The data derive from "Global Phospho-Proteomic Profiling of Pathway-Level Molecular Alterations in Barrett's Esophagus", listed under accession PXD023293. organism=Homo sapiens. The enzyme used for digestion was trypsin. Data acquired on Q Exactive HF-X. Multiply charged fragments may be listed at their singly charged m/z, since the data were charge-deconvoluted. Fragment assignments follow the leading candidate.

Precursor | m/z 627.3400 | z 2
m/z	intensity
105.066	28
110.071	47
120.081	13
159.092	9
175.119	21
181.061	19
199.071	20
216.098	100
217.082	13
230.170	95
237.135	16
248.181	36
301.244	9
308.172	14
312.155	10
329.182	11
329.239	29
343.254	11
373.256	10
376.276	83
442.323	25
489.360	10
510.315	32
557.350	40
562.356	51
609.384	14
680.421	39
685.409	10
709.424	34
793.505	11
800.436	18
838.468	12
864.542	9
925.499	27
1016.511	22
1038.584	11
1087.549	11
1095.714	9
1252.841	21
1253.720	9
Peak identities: 376.276 = y1+ | 562.356 = y2+ | 709.424 = y3+ | 838.468 = y4+ | 925.499 = y5+ | 1038.584 = y6+ | 216.098 = b2+ | 329.182 = b3+ | 199.071 = b2-NH3+ | 312.155 = b3-NH3+ | 120.081 = imm. F | 159.092 = imm. W | 230.170 = cleaved tag
ID: SQLSEFWK(+229.16)
Estimated confidence: 99%
PTMs: a TMT 6/10/11-plex tag on K8
Chemical formula: C56[13C]4H89N12[15N]O16
Calculated monoisotopic mass: 1252.6655 Da
Error: -0.0 ppm
Explained intensity: 47%
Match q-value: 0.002
From protein: Cathepsin E (CTSE, P14091)
Order taken from the database: S1-Q2